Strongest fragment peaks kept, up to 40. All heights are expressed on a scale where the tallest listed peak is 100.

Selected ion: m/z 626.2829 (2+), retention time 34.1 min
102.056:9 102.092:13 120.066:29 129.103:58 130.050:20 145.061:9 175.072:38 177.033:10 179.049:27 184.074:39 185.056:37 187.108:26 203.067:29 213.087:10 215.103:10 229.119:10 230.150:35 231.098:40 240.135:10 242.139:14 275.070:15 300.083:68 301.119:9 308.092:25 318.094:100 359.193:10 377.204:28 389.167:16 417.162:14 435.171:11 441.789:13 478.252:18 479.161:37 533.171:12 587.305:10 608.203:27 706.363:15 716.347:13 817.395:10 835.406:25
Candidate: DSDVEDLTKET
Probability: 99%
Calculated mass: 1250.5514 Da; Precursor error: -0.1 ppm; Cleavages seen: 7 of 10; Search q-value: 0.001; From protein: Legumain (Lgmn, O89017); Protein positions: 242-252; Neutral mass: 1250.551 Da; Stretches of unproven order: D1-S2, D6-L7, K9-E10
Explained peaks:
| m/z | ion |
|---|---|
| 120.066 | y1 |
| 377.204 | y3 |
| 478.252 | y4 |
| 706.363 | y6 |
| 835.406 | y7 |
| 203.067 | b2 |
| 318.094 | b3 |
| 417.162 | b4 |
| 102.056 | y1-H2O |
| 231.098 | y2-H2O |
| 359.193 | y3-H2O |
| 817.395 | y7-H2O |
| 185.056 | b2-H2O |
| 300.083 | b3-H2O |
| 175.072 | a2 |
| 389.167 | a4 |
| 187.108 | internal-DV-CO |
| 215.103 | internal-DV |
| 229.119 | internal-VE |
| 230.150 | internal-TK |

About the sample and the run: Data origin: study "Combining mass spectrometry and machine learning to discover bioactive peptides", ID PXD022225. This one is from Mus musculus. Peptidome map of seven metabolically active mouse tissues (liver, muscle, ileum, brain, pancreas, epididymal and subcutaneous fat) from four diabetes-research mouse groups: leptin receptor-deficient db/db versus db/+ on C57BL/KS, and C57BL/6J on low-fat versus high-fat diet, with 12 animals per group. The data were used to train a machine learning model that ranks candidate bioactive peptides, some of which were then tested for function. Recorded for this sample: material: liver; strain: C57BL/KS; genotype: Lepr db/+; health: lean control; time: age 15 weeks. No enzymatic digestion preceded the measurement of these peptides. Fragmentation was done with HCD.